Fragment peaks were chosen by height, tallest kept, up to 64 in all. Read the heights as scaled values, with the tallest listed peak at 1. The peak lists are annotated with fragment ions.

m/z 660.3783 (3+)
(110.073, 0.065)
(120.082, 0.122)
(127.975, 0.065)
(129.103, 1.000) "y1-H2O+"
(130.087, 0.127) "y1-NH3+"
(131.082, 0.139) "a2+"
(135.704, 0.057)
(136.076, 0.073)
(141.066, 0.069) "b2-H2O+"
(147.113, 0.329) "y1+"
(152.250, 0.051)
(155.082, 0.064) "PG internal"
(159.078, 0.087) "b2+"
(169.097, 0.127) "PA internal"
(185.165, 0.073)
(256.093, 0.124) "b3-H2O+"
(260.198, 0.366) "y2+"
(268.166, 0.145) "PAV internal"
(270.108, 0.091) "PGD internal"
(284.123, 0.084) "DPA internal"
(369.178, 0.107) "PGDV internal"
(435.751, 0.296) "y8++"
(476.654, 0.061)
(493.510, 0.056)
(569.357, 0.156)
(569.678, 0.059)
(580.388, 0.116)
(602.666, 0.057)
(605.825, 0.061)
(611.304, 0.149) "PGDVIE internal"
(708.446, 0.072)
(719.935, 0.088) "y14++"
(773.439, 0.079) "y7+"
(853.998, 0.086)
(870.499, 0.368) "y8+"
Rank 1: ASDPAVKALGAKPGDVIEIK - 90%
PTMs: none
Formula: C88H151N23O28
Theoretical neutral mass: 1978.1099 Da
Backbone bonds with an ion: 6 of 19
Protein match: DNA-directed RNA polymerase subunit Rpo5 (rpo5, Q8U0M2)
Taxon: Pyrococcus furiosus
Observed mass: 1978.113 Da

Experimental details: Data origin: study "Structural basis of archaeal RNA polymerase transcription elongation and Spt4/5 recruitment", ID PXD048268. The sample is from Pyrococcus furiosus. The sample: material: His-tag affinity eluate from cell lysate; genotype: His-tagged rpoD (RNA polymerase subunit D); treatment: pulldown bait: His-tagged RNA polymerase; time: 12 hours growth; medium: half-strength SME with yeast extract, peptone, pyruvate; setting: 95 °C, anaerobic. Enzyme used for proteolysis: trypsin. Acquired on Q Exactive HF.